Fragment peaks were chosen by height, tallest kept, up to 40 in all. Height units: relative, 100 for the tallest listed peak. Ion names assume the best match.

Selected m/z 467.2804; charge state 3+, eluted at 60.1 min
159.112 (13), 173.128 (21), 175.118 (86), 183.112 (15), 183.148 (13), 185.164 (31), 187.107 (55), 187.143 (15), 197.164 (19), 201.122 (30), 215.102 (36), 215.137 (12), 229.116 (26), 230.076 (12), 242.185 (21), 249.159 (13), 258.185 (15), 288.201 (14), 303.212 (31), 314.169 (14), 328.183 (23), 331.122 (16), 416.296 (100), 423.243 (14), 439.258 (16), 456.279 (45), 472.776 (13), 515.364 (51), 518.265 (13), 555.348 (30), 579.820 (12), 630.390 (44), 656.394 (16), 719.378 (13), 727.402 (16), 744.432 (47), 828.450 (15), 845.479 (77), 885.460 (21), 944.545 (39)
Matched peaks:
| m/z | ion |
|---|---|
| 175.118 | y1 |
| 303.212 | y2 |
| 416.296 | y3 |
| 515.364 | y4 |
| 258.185 | y4^2 |
| 630.390 | y5 |
| 744.432 | y6 |
| 845.479 | y7 |
| 423.243 | y7^2 |
| 944.545 | y8 |
| 472.776 | y8^2 |
| 579.820 | y10^2 |
| 242.185 | b2 |
| 456.279 | b4 |
| 555.348 | b5 |
| 656.394 | b6 |
| 885.460 | b8 |
| 727.402 | y6-17 |
| 828.450 | y7-17 |
| 173.128 | int VT-28 |
| 183.112 | int VT-18 |
| 187.107 | int DV-28 |
| 201.122 | int VT |
| 215.102 | int DV |
| 229.116 | int LD |
| 230.076 | int ND |
| 314.169 | int DVV |
| 328.183 | int LDV |
| 331.122 | int TND |
Hits:
  KLDVVTNDVLKR: high, 99%
Mods: none
Formula: C61H110N18O19
Mass error: -0.1 ppm
Matched intensity: 84%
Cleavages seen: 9 of 11
Neutral mass: 1398.819 Da
Stretches of unproven order: K1-L2, D3-V4

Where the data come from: Peptides were generated by digestion with trypsin. MS/MS acquired on Q Exactive.